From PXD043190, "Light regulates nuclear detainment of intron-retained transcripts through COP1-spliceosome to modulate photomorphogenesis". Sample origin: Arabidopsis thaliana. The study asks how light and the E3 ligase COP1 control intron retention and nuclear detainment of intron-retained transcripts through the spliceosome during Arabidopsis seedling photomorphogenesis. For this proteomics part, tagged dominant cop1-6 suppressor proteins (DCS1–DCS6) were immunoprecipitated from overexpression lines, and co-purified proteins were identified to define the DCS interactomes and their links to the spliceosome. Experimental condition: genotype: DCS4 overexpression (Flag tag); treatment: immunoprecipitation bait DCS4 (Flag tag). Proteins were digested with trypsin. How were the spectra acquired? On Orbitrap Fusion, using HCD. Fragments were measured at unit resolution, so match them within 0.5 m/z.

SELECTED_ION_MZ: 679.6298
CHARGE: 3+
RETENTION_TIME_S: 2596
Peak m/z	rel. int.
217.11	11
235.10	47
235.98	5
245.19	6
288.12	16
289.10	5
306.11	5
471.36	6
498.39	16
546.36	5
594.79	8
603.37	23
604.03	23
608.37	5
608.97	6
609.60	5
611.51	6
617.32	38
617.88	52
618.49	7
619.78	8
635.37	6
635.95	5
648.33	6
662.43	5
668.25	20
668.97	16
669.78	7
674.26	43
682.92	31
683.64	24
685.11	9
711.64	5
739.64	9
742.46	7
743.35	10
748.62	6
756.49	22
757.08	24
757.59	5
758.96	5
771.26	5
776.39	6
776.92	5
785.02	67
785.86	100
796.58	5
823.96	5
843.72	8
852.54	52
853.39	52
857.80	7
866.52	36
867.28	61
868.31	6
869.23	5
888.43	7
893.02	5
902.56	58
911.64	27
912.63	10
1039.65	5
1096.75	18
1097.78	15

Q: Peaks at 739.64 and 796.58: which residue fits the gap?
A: The residue mass of glycine (G) is 57.02, which matches the gap of 56.94.

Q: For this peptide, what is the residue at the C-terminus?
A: D, aspartate.

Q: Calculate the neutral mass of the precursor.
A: By the relation M = (m/z − 1.00728) × 3, M is 2035.868 Da.

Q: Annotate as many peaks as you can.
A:
217.11: y2-H2O
235.10: y2
288.12: y3-H2O
471.36: y8++
498.39: b4
611.51: b5
617.32: b12++
668.25: b6
682.92: b13++
739.64: b7
756.49: b14++
785.02: b15++
796.58: b8
866.52: b16++
911.64: b9
912.63: b9 13C
1039.65: b10
1096.75: b11
1097.78: b11 13C

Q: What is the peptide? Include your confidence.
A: RPEDIGAGDQGHMFGYATD
Certainty: 0.99
Alternatives: none

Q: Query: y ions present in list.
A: y2 and y8.

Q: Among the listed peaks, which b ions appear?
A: b4, b5, b6, b7, b8, b9, b10, b11, b12, b13, b14, b15 and b16.

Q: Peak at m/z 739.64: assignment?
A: The ion b7 accounts for m/z 739.64: the first 7 residues (RPEDIGA), charge 1+.